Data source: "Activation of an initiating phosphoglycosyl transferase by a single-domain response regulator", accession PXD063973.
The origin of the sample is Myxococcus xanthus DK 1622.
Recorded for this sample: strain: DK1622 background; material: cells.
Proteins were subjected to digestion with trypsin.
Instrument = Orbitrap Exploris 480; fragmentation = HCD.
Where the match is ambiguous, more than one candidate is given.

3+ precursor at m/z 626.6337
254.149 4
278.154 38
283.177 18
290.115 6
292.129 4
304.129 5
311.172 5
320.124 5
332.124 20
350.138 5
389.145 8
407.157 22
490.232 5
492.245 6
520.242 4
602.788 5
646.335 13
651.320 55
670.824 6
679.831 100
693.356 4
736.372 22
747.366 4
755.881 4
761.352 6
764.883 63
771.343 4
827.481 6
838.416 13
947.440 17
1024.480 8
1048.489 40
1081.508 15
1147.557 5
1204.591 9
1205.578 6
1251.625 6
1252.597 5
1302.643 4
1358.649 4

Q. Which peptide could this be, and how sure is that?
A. DSFGLGPGVTWDRPDMK - high, 99%

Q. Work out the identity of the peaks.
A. 679.831 y12++, 764.883 y14++, 651.320 y11++, 1048.489 y8, 278.154 y2, 407.157 b4, 736.372 y13++, 332.124 b3-H2O, 947.440 y7, 646.335 y5, 838.416 y15++, 389.145 b4-H2O, 670.824 y12-H2O++, 492.245 a5, 311.172 int GPGV, 350.138 b3, 602.788 y10++, 1147.557 y9, 490.232 y4, 292.129 int SFG, 254.149 int PGV, 520.242 b5, 755.881 y14-H2O++, 1358.649 y12

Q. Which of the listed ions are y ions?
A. y2, y4, y5, y7, y8, y9, y10, y11, y12, y13, y14 and y15.

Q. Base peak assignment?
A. m/z 679.831 represents y12++, namely the last 12 residues (GPGVTWDRPDMK), charge 2+.

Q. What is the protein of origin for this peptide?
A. FHA domain protein (MXAN_1361, Q1DCK5), residues 286 to 302.